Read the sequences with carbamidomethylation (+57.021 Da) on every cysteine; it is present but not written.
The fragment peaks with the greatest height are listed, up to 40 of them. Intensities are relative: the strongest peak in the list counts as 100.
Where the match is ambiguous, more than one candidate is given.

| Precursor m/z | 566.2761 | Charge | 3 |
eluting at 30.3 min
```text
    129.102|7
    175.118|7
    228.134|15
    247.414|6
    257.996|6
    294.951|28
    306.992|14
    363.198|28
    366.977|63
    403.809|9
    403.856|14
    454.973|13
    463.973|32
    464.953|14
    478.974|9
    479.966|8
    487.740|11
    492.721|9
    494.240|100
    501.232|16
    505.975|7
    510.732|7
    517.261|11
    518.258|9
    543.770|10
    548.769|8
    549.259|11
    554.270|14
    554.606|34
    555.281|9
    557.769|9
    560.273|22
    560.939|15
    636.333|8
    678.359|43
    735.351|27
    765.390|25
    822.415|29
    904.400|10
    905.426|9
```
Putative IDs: {"VQKDESSTGSLAMSTR": 0.99}
PTMs: none; Mass error: -1.9 ppm; Cleavages seen: 8 of 15; Neutral mass: 1695.806 Da; Order taken from the database: V1-Q2, K3-E5, S6-T8, L11-A12, S14-T15
Peak labels: 175.118 y1, 228.134 b2, 363.198 y3, 494.240 y4, 501.232 b10-18^2+, 549.259 y11^2+, 557.769 b11-18^2+, 560.273 precursor-18^3+, 678.359 y6, 735.351 y14^2+, 765.390 y7, 822.415 y8

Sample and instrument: Sample organism: Homo sapiens. The digesting enzyme was trypsin. Acquired with HCD fragmentation.